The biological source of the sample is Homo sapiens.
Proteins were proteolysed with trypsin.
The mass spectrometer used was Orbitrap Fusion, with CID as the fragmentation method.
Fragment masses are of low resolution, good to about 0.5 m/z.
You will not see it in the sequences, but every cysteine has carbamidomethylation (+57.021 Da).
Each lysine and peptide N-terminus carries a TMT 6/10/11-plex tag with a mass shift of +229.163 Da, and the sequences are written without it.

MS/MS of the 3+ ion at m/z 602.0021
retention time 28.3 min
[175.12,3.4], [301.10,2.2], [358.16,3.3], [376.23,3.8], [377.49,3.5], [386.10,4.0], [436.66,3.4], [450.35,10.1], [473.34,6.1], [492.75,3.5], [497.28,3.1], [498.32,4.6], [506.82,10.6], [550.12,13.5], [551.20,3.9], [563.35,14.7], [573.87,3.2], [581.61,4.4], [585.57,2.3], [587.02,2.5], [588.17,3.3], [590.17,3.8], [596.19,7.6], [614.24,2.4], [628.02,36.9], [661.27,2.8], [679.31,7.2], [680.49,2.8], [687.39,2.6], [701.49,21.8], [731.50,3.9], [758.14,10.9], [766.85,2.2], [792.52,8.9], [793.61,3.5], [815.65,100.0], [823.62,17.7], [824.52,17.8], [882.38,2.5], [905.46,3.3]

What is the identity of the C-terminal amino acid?
Arginine (R).

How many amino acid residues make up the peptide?
12 amino acid residues.

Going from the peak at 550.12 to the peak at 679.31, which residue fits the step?
The residue mass of glutamate (E) is 129.04, which matches the gap of 129.19.

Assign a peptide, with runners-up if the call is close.
QREQQLLEFLDR
Confidence: 0.99

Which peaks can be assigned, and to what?
ion	m/z
b11++	815.65
b8++	628.02
b9++	701.49
b7++	563.35
y4	550.12
b10++	758.14
b6++	506.82
b5++	450.35
y6	792.52
y5	679.31
y4 isotope	551.20
y6 isotope	793.61
y1	175.12
y7	905.46
b1	358.16
b2-NH3	497.28
y5 isotope	680.49
y5-H2O	661.27
b5-NH3	882.38

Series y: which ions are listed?
y1, y4, y5, y6 and y7.

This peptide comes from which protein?
Tetratricopeptide repeat protein 5 (TTC5, Q8N0Z6), residues 262 to 273.

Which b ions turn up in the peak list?
b1, b5, b6, b7, b8, b9, b10 and b11.

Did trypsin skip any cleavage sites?
1 (after R2).